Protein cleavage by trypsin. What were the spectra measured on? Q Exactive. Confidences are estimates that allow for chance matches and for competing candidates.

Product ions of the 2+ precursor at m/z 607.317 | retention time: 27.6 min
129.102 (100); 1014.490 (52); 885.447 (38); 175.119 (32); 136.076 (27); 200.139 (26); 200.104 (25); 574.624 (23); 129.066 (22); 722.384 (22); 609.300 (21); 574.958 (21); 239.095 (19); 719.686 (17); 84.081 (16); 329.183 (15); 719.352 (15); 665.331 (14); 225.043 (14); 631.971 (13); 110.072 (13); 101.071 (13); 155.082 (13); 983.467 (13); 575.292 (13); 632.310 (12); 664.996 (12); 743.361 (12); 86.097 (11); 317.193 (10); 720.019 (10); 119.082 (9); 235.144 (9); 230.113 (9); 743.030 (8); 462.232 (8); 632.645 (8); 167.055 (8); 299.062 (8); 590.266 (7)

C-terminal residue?
Arginine, written R.

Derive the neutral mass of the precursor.
Multiplying (m/z − 1.00728) by 2 gives a neutral mass of 1212.619 Da.

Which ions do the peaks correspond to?
* 84.08 = immonium K-NH3
* 86.10 = immonium L/I
* 136.08 = immonium Y
* 175.12 = y1
* 200.14 = b2
* 329.18 = b3
* 462.23 = y4
* 609.30 = y5
* 722.38 = y6
* 885.45 = y7
* 1014.49 = y8

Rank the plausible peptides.
AKEYLFTGER (prob. 99%)

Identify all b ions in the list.
b2 and b3.

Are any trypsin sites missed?
Yes, 1: after K2.

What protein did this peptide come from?
Enoyl-CoA hydratase (FRAAL5483, Q0REJ3), residues 162 to 171.